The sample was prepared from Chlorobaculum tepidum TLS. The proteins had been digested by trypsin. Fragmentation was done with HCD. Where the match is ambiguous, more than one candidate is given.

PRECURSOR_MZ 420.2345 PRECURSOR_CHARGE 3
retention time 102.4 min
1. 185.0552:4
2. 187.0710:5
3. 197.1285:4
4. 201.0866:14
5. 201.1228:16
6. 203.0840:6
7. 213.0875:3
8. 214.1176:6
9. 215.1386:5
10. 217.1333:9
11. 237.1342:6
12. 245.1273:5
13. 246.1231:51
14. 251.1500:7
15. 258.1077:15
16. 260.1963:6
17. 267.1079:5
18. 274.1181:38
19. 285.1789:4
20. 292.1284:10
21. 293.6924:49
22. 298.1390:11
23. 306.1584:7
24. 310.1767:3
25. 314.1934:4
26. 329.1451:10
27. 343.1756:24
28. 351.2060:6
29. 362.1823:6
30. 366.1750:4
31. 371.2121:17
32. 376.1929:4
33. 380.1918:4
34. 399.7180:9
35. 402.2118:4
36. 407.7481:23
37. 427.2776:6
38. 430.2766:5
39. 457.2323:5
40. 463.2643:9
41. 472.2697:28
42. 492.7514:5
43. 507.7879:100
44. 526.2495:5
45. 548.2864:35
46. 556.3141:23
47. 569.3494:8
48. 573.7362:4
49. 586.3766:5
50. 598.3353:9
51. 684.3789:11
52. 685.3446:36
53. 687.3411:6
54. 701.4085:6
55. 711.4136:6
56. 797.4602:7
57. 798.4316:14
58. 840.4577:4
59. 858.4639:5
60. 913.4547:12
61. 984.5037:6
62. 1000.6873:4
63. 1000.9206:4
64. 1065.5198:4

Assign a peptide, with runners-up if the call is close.
FPAELDAAIRR
Estimated probability: 99%

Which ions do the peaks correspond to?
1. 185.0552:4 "n/a"
2. 187.0710:5 "n/a"
3. 197.1285:4 "n/a"
4. 201.0866:14 "n/a"
5. 201.1228:16 "n/a"
6. 203.0840:6 "n/a"
7. 213.0875:3 "n/a"
8. 214.1176:6 "n/a"
9. 215.1386:5 "n/a"
10. 217.1333:9 "a2"
11. 237.1342:6 "n/a"
12. 245.1273:5 "b2"
13. 246.1231:51 "n/a"
14. 251.1500:7 "n/a"
15. 258.1077:15 "internal DAA"
16. 260.1963:6 "n/a"
17. 267.1079:5 "n/a"
18. 274.1181:38 "n/a"
19. 285.1789:4 "y5-NH3^2"
20. 292.1284:10 "n/a"
21. 293.6924:49 "y5^2"
22. 298.1390:11 "internal PAE"
23. 306.1584:7 "n/a"
24. 310.1767:3 "n/a"
25. 314.1934:4 "y2-NH3"
26. 329.1451:10 "n/a"
27. 343.1756:24 "n/a"
28. 351.2060:6 "y6^2"
29. 362.1823:6 "n/a"
30. 366.1750:4 "n/a"
31. 371.2121:17 "y10^3"
32. 376.1929:4 "n/a"
33. 380.1918:4 "n/a"
34. 399.7180:9 "n/a"
35. 402.2118:4 "n/a"
36. 407.7481:23 "y7^2"
37. 427.2776:6 "y3-NH3"
38. 430.2766:5 "n/a"
39. 457.2323:5 "n/a"
40. 463.2643:9 "y8-H2O^2"
41. 472.2697:28 "y8^2"
42. 492.7514:5 "n/a"
43. 507.7879:100 "y9^2"
44. 526.2495:5 "internal PAELD"
45. 548.2864:35 "n/a"
46. 556.3141:23 "y10^2"
47. 569.3494:8 "y5-NH3"
48. 573.7362:4 "n/a"
49. 586.3766:5 "y5"
50. 598.3353:9 "n/a"
51. 684.3789:11 "y6-NH3"
52. 685.3446:36 "n/a"
53. 687.3411:6 "n/a"
54. 701.4085:6 "y6"
55. 711.4136:6 "n/a"
56. 797.4602:7 "y7-NH3"
57. 798.4316:14 "n/a"
58. 840.4577:4 "n/a"
59. 858.4639:5 "n/a"
60. 913.4547:12 "n/a"
61. 984.5037:6 "n/a"
62. 1000.6873:4 "n/a"
63. 1000.9206:4 "n/a"
64. 1065.5198:4 "n/a"
Apparently also in the isolation window: MAAADLHELMR, charge 3, m/z 419.87; its peaks: b2 (203.0840); y2 (306.1584); y4 (548.2864); y5 (685.3446); y6 (798.4316); y7 (913.4547)